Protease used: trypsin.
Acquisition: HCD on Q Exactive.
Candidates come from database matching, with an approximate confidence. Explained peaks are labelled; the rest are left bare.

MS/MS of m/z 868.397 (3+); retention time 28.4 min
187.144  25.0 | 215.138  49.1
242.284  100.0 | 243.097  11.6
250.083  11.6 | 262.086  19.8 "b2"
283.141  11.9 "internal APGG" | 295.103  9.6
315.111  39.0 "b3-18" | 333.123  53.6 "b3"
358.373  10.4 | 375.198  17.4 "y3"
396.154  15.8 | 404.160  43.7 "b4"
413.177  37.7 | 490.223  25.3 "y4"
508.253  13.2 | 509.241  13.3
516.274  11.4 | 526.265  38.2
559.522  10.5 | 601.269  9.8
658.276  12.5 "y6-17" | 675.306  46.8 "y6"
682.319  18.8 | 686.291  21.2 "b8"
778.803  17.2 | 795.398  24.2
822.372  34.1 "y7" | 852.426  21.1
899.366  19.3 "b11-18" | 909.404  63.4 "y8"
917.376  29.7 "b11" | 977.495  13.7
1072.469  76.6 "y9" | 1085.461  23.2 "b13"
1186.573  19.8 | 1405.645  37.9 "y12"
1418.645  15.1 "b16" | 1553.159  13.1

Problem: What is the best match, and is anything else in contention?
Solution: C(+57.02)TAAPGGASSGPALGYIYSFGQDNNK
Confidence in the match: 0.99

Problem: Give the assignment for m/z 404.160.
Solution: The ion b4 accounts for m/z 404.160: the first 4 residues (CTAA), charge 1+.

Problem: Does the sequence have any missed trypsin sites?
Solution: It has none.

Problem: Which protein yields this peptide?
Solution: HIPL2 protein (HIPL2, Q94F08, Arabidopsis thaliana), residues 599 to 624; it is shared, with other genes numbering 1.

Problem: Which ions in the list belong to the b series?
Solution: b2, b3, b4, b8, b11, b13 and b16.